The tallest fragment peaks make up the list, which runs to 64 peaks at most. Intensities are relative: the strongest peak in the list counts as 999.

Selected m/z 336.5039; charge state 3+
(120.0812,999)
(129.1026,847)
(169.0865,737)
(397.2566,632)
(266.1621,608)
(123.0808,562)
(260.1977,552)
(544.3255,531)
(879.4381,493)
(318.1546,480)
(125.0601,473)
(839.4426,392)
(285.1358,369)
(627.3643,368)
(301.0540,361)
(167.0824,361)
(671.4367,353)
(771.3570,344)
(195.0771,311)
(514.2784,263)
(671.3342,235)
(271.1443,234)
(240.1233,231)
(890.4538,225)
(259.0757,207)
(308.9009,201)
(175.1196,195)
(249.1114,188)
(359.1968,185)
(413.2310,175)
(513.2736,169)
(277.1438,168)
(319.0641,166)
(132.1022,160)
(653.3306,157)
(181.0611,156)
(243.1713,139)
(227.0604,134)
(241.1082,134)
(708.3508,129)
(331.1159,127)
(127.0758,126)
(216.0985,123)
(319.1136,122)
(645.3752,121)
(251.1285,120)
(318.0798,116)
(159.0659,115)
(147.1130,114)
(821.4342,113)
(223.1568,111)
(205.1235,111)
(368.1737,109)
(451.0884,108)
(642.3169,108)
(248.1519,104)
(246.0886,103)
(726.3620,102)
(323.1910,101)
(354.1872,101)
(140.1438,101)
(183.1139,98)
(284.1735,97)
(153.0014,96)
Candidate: SQM[Oxidation]TFHKI
Estimated confidence: confident, 99%
Modifications: oxidation on M3
Chemical formula: C44H70N12O13S
Mass error: -0.7 ppm
Matched intensity: 26%
Bond coverage: 6 of 7
From protein: Tyrosine-protein kinase JAK3 (JAK3, P52333)
Position in protein: 509-516
Marked peaks:
(120.0812,999) [imm F]
(129.1026,847) [unassigned]
(169.0865,737) [unassigned]
(397.2566,632) [y3]
(266.1621,608) [unassigned]
(123.0808,562) [unassigned]
(260.1977,552) [y2]
(544.3255,531) [y4]
(879.4381,493) [unassigned]
(318.1546,480) [unassigned]
(125.0601,473) [unassigned]
(839.4426,392) [unassigned]
(285.1358,369) [unassigned]
(627.3643,368) [y5-H2O]
(301.0540,361) [unassigned]
(167.0824,361) [unassigned]
(671.4367,353) [unassigned]
(771.3570,344) [unassigned]
(195.0771,311) [unassigned]
(514.2784,263) [internal TFHK]
(671.3342,235) [unassigned]
(271.1443,234) [unassigned]
(240.1233,231) [unassigned]
(890.4538,225) [unassigned]
(259.0757,207) [unassigned]
(308.9009,201) [unassigned]
(175.1196,195) [unassigned]
(249.1114,188) [unassigned]
(359.1968,185) [unassigned]
(413.2310,175) [internal FHK]
(513.2736,169) [unassigned]
(277.1438,168) [unassigned]
(319.0641,166) [unassigned]
(132.1022,160) [y1]
(653.3306,157) [unassigned]
(181.0611,156) [unassigned]
(243.1713,139) [y2-NH3]
(227.0604,134) [unassigned]
(241.1082,134) [unassigned]
(708.3508,129) [unassigned]
(331.1159,127) [unassigned]
(127.0758,126) [unassigned]
(216.0985,123) [b2]
(319.1136,122) [unassigned]
(645.3752,121) [y5]
(251.1285,120) [unassigned]
(318.0798,116) [unassigned]
(159.0659,115) [unassigned]
(147.1130,114) [unassigned]
(821.4342,113) [unassigned]
(223.1568,111) [unassigned]
(205.1235,111) [unassigned]
(368.1737,109) [unassigned]
(451.0884,108) [unassigned]
(642.3169,108) [unassigned]
(248.1519,104) [unassigned]
(246.0886,103) [unassigned]
(726.3620,102) [unassigned]
(323.1910,101) [y5++]
(354.1872,101) [unassigned]
(140.1438,101) [unassigned]
(183.1139,98) [unassigned]
(284.1735,97) [unassigned]
(153.0014,96) [unassigned]

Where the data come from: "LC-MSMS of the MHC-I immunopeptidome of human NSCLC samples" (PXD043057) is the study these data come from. Species: Homo sapiens. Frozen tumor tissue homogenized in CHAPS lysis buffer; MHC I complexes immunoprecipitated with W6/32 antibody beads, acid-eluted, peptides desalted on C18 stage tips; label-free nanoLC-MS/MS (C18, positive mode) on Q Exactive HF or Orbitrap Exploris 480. The analysis was done without digesting the sample with a protease.